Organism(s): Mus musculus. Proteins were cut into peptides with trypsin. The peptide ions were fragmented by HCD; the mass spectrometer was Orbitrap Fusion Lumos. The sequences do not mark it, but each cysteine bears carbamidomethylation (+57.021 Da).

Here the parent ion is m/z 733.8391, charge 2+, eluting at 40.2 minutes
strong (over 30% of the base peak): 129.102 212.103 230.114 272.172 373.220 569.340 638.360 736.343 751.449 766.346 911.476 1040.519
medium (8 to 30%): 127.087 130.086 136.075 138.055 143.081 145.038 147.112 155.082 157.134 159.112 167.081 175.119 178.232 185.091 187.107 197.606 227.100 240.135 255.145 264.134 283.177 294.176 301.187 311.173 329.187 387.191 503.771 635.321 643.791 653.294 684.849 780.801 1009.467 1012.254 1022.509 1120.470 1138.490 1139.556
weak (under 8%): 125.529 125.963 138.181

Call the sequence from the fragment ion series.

Precursor: m/z 733.8391; charge: 2+; neutral mass: 1465.664 Da.

y series | from C-terminus | start H2O + H+ (19.018):
y1 175.119: +156.101 = R
y2 272.172: +97.053 = P
y3 373.220: +101.048 = T
y5 569.340: +196.120 = a gap consistent with P + V
y6 736.343: +167.003 = S(+79.97)
y8 1009.467: +273.124 = a gap consistent with C(+57.02) + L/I, or S + W
y9 1138.490: +129.023 = E
Delta (MH+ - last y): 328.18 = an unresolved gap

b ions in order from the N-terminus, measured from a proton (1.007):
b2 143.081: +142.074 = tentatively A + A
b3 230.114: +87.033 = S
b4 329.187: +99.073 = V

These singly charged ions give only part of the sequence: (142.074 Da)SVE(273.124 Da)S[Phospho](196.120 Da)TPR.

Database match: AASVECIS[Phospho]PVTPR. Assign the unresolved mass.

142.074 = AA (calculated 142.074)
273.124 = C[Carbamidomethyl]I (calculated 273.115)
196.120 = PV (calculated 196.121)
Whole peptide: calculated 1465.664 Da, measured 1465.664.

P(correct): 99%
Peak annotations: 175.119 y1 | 272.172 y2 | 373.220 y3 | 569.340 y5 | 736.343 y6 | 1009.467 y8 | 1138.490 y9 | 143.081 b2 | 230.114 b3 | 329.187 b4 | 255.145 y2-NH3 | 638.360 y6-H3PO4 | 751.449 y7-H3PO4 | 911.476 y8-H3PO4 | 1040.519 y9-H3PO4 | 1120.470 y9-H2O | 212.103 b3-H2O | 311.173 b4-H2O | 301.187 a4 | 684.849 prec-H3PO4²⁺ | 159.112 internal-SV-CO | 187.107 internal-SV